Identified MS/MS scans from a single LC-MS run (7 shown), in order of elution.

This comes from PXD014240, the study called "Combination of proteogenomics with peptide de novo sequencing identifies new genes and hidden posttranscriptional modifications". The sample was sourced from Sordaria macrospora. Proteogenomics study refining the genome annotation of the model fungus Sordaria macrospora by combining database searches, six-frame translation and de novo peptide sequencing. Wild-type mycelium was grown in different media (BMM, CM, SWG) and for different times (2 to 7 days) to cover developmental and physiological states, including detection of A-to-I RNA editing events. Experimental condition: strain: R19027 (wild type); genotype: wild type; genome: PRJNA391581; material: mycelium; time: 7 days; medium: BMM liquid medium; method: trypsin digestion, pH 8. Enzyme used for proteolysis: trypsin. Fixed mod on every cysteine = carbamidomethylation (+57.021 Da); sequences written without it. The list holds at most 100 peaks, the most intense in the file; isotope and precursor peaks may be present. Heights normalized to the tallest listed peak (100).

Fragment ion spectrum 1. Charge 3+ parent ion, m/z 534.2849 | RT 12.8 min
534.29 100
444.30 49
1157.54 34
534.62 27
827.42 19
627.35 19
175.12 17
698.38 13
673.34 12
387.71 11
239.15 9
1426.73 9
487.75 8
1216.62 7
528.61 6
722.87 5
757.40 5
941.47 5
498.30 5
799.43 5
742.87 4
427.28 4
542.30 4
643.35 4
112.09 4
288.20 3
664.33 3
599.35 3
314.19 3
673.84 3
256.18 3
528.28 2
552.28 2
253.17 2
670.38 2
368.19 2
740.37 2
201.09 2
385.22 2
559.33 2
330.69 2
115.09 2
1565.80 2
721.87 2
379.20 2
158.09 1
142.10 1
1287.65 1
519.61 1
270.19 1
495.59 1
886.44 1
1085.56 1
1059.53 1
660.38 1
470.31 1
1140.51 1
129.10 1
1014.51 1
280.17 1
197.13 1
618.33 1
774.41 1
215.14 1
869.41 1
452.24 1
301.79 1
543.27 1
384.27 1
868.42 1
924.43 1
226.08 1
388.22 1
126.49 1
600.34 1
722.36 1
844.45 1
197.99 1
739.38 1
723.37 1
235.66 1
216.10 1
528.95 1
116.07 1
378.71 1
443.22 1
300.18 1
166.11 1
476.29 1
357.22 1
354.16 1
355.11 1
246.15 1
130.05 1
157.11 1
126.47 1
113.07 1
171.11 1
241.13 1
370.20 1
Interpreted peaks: [(175.12, "y(1)"), (166.11, "y(2)^2"), (444.30, "y(3)"), (559.33, "y(4)"), (280.17, "y(4)^2"), (660.38, "y(5)"), (330.69, "y(5)^2"), (774.41, "y(6)"), (387.71, "y(6)^2"), (452.24, "y(7)^2"), (487.75, "y(8)^2"), (552.28, "y(9)^2"), (1216.62, "y(10)"), (673.34, "y(11)^2"), (256.18, "b(2)"), (385.22, "b(3)"), (498.30, "b(4)"), (627.35, "b(5)"), (698.38, "b(6)"), (827.42, "b(7)"), (941.47, "b(8)"), (1157.54, "b(10)"), (1426.73, "b(12)"), (158.09, "y(1)-17"), (314.19, "y(2)-17"), (427.28, "y(3)-17"), (542.30, "y(4)-17"), (643.35, "y(5)-17"), (757.40, "y(6)-17"), (378.71, "y(6)-18^2"), (379.20, "y(6)-17^2"), (886.44, "y(7)-17"), (543.27, "y(9)-18^2"), (664.33, "y(11)-18^2"), (742.87, "y(12)-17^2"), (239.15, "b(2)-17"), (368.19, "b(3)-17"), (924.43, "b(8)-17"), (1140.51, "b(10)-17"), (357.22, "a(3)"), (470.31, "a(4)"), (599.35, "a(5)"), (799.43, "a(7)"), (528.28, "parent-18^3"), (528.61, "parent-17^3"), (534.29, "parent^3"), (201.09, "internal EA"), (216.10, "internal NT"), (270.19, "internal LR"), (388.22, "y(6)^2 13C"), (528.95, "parent-17^3 13C"), (534.62, "parent^3 13C"), (673.84, "y(11)^2 13C")]
Possible sequences:
  VRELEAENTDLRR (99%)
Modifications: none
Chemical formula: C65H113N23O24
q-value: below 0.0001

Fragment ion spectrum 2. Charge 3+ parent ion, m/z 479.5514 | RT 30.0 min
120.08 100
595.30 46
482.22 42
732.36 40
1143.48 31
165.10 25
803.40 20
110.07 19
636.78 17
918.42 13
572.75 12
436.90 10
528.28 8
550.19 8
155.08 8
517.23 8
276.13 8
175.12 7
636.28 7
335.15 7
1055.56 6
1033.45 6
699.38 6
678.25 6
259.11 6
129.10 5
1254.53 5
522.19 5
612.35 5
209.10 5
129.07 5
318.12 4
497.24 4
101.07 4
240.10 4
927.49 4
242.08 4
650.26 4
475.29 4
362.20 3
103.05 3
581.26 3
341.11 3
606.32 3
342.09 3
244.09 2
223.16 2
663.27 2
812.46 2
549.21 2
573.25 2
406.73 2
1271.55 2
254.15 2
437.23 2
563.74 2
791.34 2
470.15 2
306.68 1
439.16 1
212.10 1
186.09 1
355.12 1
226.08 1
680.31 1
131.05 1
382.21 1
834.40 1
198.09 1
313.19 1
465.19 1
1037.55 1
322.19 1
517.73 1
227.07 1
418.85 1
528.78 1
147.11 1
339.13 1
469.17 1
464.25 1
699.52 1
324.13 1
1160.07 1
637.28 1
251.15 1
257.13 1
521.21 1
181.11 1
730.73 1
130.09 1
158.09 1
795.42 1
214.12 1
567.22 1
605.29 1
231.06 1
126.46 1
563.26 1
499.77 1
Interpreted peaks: [(175.12, "y(1)"), (335.15, "y(2)"), (482.22, "y(3)"), (595.30, "y(4)"), (732.36, "y(5)"), (803.40, "y(6)"), (918.42, "y(7)"), (1033.45, "y(8)"), (517.23, "y(8)^2"), (581.26, "y(9)^2"), (276.13, "b(2)"), (158.09, "y(1)-17"), (318.12, "y(2)-17"), (465.19, "y(3)-17"), (1143.48, "y(9)-18"), (572.75, "y(9)-17^2"), (1271.55, "y(10)-18"), (636.28, "y(10)-18^2"), (636.78, "y(10)-17^2"), (259.11, "b(2)-17"), (181.11, "internal AH-28"), (209.10, "internal AH"), (223.16, "internal HI-28"), (231.06, "internal DD"), (244.09, "internal QD"), (251.15, "internal HI"), (257.13, "internal QQ"), (322.19, "internal AHI"), (324.13, "internal DAH"), (439.16, "internal DDAH"), (110.07, "immonium H"), (120.08, "immonium F"), (517.73, "y(8)^2 13C"), (573.25, "y(9)-17^2 13C"), (637.28, "y(10)-17^2 13C")]
Possible sequences:
  FQQDDAHIFCR (99%)
Modifications: only the fixed ones
Chemical formula: C62H89N19O19S
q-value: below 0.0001
Likely also present: GAPGVGADLSHINTK, 3+, precursor 479.59. Ions: b(2) 129.07, y(1) 147.11, y(3) 362.20, b(5) 382.21, y(4) 475.29, y(5) 612.35, y(6) 699.38, y(7) 812.46, y(8) 927.49

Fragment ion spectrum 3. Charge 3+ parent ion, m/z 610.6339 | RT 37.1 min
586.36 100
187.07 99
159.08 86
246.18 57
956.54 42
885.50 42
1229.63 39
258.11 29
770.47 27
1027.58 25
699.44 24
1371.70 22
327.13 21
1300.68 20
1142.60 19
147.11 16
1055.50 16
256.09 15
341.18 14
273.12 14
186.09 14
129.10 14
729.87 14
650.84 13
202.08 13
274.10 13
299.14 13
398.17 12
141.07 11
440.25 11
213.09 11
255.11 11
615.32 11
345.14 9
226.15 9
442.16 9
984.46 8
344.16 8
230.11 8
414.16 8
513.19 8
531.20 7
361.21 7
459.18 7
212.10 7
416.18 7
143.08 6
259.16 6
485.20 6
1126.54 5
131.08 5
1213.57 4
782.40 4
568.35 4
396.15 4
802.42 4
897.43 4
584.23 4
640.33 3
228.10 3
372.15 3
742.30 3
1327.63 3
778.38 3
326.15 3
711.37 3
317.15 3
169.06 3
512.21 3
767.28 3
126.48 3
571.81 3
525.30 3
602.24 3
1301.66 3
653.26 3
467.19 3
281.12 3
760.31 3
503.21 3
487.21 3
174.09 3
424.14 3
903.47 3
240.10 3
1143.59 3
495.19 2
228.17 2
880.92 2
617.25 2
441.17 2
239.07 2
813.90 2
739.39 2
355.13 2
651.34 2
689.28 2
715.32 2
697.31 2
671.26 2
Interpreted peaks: [(147.11, "y(1)"), (246.18, "y(2)"), (361.21, "y(3)"), (586.36, "y(5)"), (699.44, "y(6)"), (770.47, "y(7)"), (885.50, "y(8)"), (956.54, "y(9)"), (1027.58, "y(10)"), (1142.60, "y(11)"), (571.81, "y(11)^2"), (1229.63, "y(12)"), (615.32, "y(12)^2"), (1300.68, "y(13)"), (650.84, "y(13)^2"), (1371.70, "y(14)"), (729.87, "y(15)^2"), (187.07, "b(2)"), (258.11, "b(3)"), (372.15, "b(4)"), (459.18, "b(5)"), (129.10, "y(1)-18"), (228.17, "y(2)-18"), (568.35, "y(5)-18"), (778.38, "y(16)-17^2"), (813.90, "y(17)-17^2"), (169.06, "b(2)-18"), (240.10, "b(3)-18"), (355.13, "b(4)-17"), (441.17, "b(5)-18"), (442.16, "b(5)-17"), (512.21, "b(6)-18"), (513.19, "b(6)-17"), (584.23, "b(7)-17"), (671.26, "b(8)-17"), (159.08, "a(2)"), (230.11, "a(3)"), (344.16, "a(4)"), (143.08, "internal AA"), (174.09, "internal NS-28"), (186.09, "internal AN"), (202.08, "internal NS"), (226.15, "internal PK"), (255.11, "internal ANS-18"), (256.09, "internal ASD-18"), (273.12, "internal ANS"), (274.10, "internal ASD"), (317.15, "internal SAAS"), (341.18, "internal PKD"), (345.14, "internal AASD"), (440.25, "internal PKDV"), (651.34, "y(13)^2 13C")]
Possible sequences:
  DAANSAASDAADALPKDVK (99%)
Modifications: none
Chemical formula: C75H124N22O31
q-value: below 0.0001

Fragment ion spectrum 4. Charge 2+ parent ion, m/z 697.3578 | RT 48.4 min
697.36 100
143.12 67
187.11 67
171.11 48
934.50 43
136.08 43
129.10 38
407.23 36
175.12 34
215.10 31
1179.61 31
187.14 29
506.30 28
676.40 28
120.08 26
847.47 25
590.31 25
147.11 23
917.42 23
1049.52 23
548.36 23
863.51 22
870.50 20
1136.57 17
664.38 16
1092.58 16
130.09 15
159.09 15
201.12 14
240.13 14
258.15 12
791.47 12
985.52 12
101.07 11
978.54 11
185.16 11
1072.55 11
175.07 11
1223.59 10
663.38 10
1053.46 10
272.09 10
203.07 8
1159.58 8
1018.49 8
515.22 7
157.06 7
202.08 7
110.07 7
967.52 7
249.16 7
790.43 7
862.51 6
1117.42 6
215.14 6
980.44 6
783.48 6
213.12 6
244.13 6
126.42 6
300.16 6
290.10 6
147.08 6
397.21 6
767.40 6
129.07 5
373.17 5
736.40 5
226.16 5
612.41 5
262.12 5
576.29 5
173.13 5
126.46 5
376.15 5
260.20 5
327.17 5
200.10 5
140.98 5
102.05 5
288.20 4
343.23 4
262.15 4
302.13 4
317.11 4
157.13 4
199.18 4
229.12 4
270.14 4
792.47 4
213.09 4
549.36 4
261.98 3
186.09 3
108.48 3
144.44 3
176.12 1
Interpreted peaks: [(147.11, "y(1)"), (260.20, "y(2)"), (407.23, "y(3)"), (506.30, "y(4)"), (676.40, "y(6)"), (847.47, "y(8)"), (934.50, "y(9)"), (1049.52, "y(10)"), (1136.57, "y(11)"), (1223.59, "y(12)"), (171.11, "b(2)"), (258.15, "b(3)"), (129.10, "y(1)-18"), (130.09, "y(1)-17"), (343.23, "y(3)-64"), (612.41, "y(6)-64"), (783.48, "y(8)-64"), (870.50, "y(9)-64"), (985.52, "y(10)-64"), (240.13, "b(3)-18"), (327.17, "b(4)-18"), (143.12, "a(2)"), (272.09, "internal SSD-18"), (290.10, "internal SSD")]
Possible sequences:
  GLSSDSGNGLVM(ox)LK (90%)
Modifications: oxidation on M12
Chemical formula: C57H100N16O22S
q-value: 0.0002
Likely also present: DVSNDAKDFILR, 2+, precursor 696.86. Ions: y(1) 175.12, b(2) 215.10, y(2) 288.20, y(4) 548.36, y(5) 663.38, y(6) 791.47, y(7) 862.51

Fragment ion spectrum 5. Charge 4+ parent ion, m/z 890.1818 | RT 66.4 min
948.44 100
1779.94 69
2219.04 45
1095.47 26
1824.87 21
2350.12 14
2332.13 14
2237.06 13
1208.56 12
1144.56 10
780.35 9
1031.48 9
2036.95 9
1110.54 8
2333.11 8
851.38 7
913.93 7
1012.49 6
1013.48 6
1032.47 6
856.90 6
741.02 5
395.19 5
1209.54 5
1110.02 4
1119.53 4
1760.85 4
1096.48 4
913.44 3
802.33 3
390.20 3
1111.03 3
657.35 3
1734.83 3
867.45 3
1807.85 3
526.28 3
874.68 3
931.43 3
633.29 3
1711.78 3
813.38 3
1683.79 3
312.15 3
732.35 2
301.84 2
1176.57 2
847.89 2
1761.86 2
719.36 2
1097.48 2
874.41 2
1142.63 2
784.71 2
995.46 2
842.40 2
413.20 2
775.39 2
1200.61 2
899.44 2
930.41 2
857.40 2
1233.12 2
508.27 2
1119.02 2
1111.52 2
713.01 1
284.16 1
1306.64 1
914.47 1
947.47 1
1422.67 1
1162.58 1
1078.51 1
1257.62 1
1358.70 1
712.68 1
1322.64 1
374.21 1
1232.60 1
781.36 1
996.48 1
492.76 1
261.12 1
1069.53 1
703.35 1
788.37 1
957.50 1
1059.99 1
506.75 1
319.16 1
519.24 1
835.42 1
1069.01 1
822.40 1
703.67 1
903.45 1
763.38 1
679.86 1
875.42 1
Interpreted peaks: [(319.16, "y(3)"), (390.20, "y(4)"), (519.24, "y(5)"), (633.29, "y(6)"), (780.35, "y(7)"), (851.38, "y(8)"), (948.44, "y(9)"), (1095.47, "y(10)"), (1208.56, "y(11)"), (1422.67, "y(13)"), (1012.49, "b(9)"), (506.75, "b(9)^2"), (1711.78, "b(16)"), (1824.87, "b(17)"), (2036.95, "b(19)"), (712.68, "b(20)^3"), (2237.06, "b(21)"), (1119.02, "b(21)^2"), (2350.12, "b(22)"), (930.41, "y(9)-18"), (931.43, "y(9)-17"), (1031.48, "y(10)-64"), (1144.56, "y(11)-64"), (1358.70, "y(13)-64"), (703.35, "y(13)-17^2"), (995.46, "b(9)-17"), (847.89, "b(16)-17^2"), (1807.85, "b(17)-17"), (1059.99, "b(20)-17^2"), (2219.04, "b(21)-18"), (1110.02, "b(21)-18^2"), (1110.54, "b(21)-17^2"), (2332.13, "b(22)-18"), (1683.79, "a(16)"), (312.15, "internal PDV"), (374.21, "internal LIM(ox)"), (413.20, "internal PDVT"), (526.28, "internal PDVTL"), (781.36, "y(7) 13C"), (1096.48, "y(10) 13C"), (1097.48, "y(10) 13C2"), (2333.11, "b(22)-18 13C")]
Possible sequences:
  KGDVLM(ox)TNHPSYGGTHLPDVTLIM(ox)PAFNEAGDK (90%)
Modifications: oxidation on M6 and oxidation on M24
Chemical formula: C155H241N41O51S2
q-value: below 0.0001

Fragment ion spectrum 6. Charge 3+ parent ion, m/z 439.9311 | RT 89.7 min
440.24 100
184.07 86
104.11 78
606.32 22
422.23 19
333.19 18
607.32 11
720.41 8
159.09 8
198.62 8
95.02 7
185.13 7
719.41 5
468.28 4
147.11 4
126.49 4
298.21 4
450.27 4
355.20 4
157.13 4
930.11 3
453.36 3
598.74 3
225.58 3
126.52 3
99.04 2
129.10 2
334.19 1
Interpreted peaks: [(147.11, "y(1)"), (333.19, "y(2)"), (606.32, "y(5)"), (719.41, "y(6)"), (185.13, "b(2)"), (298.21, "b(3)"), (129.10, "y(1)-18"), (468.28, "b(5)-18"), (157.13, "a(2)"), (159.09, "immonium W"), (334.19, "y(2) 13C"), (607.32, "y(5) 13C")]
Possible sequences:
  LAISTILSSVWK (99%)
Modifications: none
Chemical formula: C62H104N14O17
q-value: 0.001

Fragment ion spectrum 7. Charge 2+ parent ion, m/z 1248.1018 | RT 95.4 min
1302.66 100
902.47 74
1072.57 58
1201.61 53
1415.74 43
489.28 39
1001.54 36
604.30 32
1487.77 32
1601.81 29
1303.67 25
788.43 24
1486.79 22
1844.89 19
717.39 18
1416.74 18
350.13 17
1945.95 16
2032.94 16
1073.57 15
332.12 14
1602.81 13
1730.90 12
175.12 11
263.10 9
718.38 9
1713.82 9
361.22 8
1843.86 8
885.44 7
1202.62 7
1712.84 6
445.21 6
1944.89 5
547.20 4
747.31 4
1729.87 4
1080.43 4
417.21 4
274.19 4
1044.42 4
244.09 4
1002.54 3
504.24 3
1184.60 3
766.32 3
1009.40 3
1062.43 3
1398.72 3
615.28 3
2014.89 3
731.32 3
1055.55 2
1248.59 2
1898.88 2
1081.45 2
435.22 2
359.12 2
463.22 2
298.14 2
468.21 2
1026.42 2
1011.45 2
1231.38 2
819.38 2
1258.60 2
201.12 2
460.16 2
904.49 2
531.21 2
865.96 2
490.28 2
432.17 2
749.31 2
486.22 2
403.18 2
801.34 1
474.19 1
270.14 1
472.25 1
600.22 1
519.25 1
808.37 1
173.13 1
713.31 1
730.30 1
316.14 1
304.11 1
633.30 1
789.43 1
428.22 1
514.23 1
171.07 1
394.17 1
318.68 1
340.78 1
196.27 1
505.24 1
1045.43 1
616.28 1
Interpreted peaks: [(175.12, "y(1)"), (274.19, "y(2)"), (361.22, "y(3)"), (489.28, "y(4)"), (604.30, "y(5)"), (717.39, "y(6)"), (788.43, "y(7)"), (902.47, "y(8)"), (1001.54, "y(9)"), (1072.57, "y(10)"), (1201.61, "y(11)"), (1302.66, "y(12)"), (1415.74, "y(13)"), (1486.79, "y(14)"), (1601.81, "y(15)"), (1729.87, "y(16)"), (1844.89, "y(17)"), (1945.95, "y(18)"), (2032.94, "y(19)"), (263.10, "b(2)"), (350.13, "b(3)"), (463.22, "b(4)"), (766.32, "b(7)"), (1009.40, "b(9)"), (1080.43, "b(10)"), (472.25, "y(4)-17"), (885.44, "y(8)-17"), (1055.55, "y(10)-17"), (1184.60, "y(11)-17"), (1398.72, "y(13)-17"), (1712.84, "y(16)-17"), (332.12, "b(3)-18"), (445.21, "b(4)-18"), (1062.43, "b(10)-18"), (435.22, "a(4)"), (173.13, "internal SL-28"), (201.12, "internal SL"), (244.09, "internal DQ"), (304.11, "internal STD"), (359.12, "internal DQD"), (403.18, "internal DSLS"), (432.17, "internal STDQ"), (460.16, "internal TDQD"), (490.28, "y(4) 13C"), (789.43, "y(7) 13C"), (1002.54, "y(9) 13C"), (1073.57, "y(10) 13C"), (1202.62, "y(11) 13C"), (1303.67, "y(12) 13C"), (1416.74, "y(13) 13C"), (1602.81, "y(15) 13C")]
Possible sequences:
  FDSLSTDQDALTEAVNALDQSVR (99%)
Modifications: none
Chemical formula: C104H167N29O42
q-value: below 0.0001